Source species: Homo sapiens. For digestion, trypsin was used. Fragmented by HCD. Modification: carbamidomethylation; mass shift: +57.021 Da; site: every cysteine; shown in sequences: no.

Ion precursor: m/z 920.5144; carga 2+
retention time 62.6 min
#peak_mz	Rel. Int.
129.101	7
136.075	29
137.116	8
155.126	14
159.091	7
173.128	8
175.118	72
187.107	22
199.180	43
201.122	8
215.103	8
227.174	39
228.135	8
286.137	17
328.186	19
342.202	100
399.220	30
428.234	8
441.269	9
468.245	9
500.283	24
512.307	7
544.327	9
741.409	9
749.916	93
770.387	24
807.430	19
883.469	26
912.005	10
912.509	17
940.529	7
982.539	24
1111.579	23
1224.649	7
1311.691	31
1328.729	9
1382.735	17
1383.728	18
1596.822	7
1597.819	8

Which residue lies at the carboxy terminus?
That is arginine (R).

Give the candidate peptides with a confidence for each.
ILDVASLEVLNEVNRR
Reliability: very strong, 99%

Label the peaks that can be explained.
{"b3": 342.20, "y13 2+": 749.92, "y1": 175.12, "a2": 199.18, "b2": 227.17, "y11-NH3": 1311.69, "int(LDVA)": 399.22, "y7-NH3": 883.47, "y8-NH3": 982.54, "y8 2+": 500.28, "y6-NH3": 770.39, "y9-NH3": 1111.58, "int(DV-CO)": 187.11, "int(LDV)": 328.19, "y14 2+": 807.43, "y12-NH3 M+1": 1383.73, "int(DVA)": 286.14, "y12-NH3": 1382.74, "precursor-NH3 2+ M+1": 912.51, "precursor-NH3 2+": 912.01, "b4": 441.27, "y11": 1328.73, "y13-NH3 2+": 741.41, "y4": 544.33, "int(SL-CO)": 173.13, "int(DV)": 215.10, "int(LN)": 228.14, "y3-NH3": 428.23, "y14-NH3 M+1": 1597.82, "int(SL)": 201.12, "b5": 512.31, "y10-NH3": 1224.65, "b9": 940.53, "y14-NH3": 1596.82}

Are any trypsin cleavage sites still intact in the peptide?
1 missed, following R15.

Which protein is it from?
Stalled ribosome sensor GCN1 (GCN1, Q92616), residues 2635 to 2650.

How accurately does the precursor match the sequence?
m/z calculated: 920.5180. Resulting error: -3.9 ppm.

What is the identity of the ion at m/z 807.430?
m/z 807.430 corresponds to y14 2+, i.e. the last 14 residues (DVASLEVLNEVNRR), charge 2+.